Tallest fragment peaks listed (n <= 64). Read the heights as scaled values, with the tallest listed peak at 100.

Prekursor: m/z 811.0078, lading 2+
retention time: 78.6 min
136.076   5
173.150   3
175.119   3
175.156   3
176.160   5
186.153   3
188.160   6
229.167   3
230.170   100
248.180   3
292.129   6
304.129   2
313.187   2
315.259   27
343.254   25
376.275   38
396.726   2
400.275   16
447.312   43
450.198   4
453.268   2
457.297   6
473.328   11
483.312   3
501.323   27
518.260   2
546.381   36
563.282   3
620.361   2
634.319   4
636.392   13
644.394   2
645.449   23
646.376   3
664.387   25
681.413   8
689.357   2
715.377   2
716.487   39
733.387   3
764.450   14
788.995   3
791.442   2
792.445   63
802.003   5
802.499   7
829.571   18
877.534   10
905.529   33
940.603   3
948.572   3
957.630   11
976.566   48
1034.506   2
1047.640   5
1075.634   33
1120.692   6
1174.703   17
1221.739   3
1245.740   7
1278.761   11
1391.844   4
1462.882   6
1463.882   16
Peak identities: whole tag = 230.17, b5+ = 792.45, b7+ = 976.57, y2+ = 447.31, y5+ = 716.49, y1+ = 376.28, y3+ = 546.38, b8+ = 1075.63, b6+ = 905.53, a1+ = 315.26, b3+ = 501.32, b1+ = 343.25, b4+ = 664.39, y4+ = 645.45, y6+ = 829.57, b9+ = 1174.70, b2+ = 400.28, a5+ = 764.45, a4+ = 636.39, y10+ = 1278.76, a3+ = 473.33, y7+ = 957.63, a6+ = 877.53, parent-NH3++ = 802.50, b10+ = 1245.74, internal YQ = 292.13, y8+ = 1120.69, parent-H2O++ = 802.00, Y immonium = 136.08, a8+ = 1047.64, internal GTYQ = 450.20, a7+ = 948.57, y7-NH3+ = 940.60, b3-H2O+ = 483.31, y9+ = 1221.74, b4-H2O+ = 646.38, internal QIA = 313.19
Top hit: (+229.16)-IGTYQIAVVAK(+229.16) - 99%
Chemical formula: C70[13C]8H131N15[15N]2O19
Calculated mass: 1620.0016 Da
Mass error: -0.4 ppm
Matched intensity: 88%
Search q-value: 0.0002
Source protein: Methylthioribose-1-phosphate isomerase (CG11334, Q9V9X4)
Residues: 266-276
Precursor neutral mass: 1620.001 Da

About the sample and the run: Biological source: Drosophila melanogaster. Recorded for this sample: run type: fraction series; strain: w1118; material: thorax (skeletal muscle), male; mixed conditions: age 1 week and 8 weeks; fraction: 11. The digesting enzyme was trypsin. MS/MS on Orbitrap Fusion, fragmentation by HCD.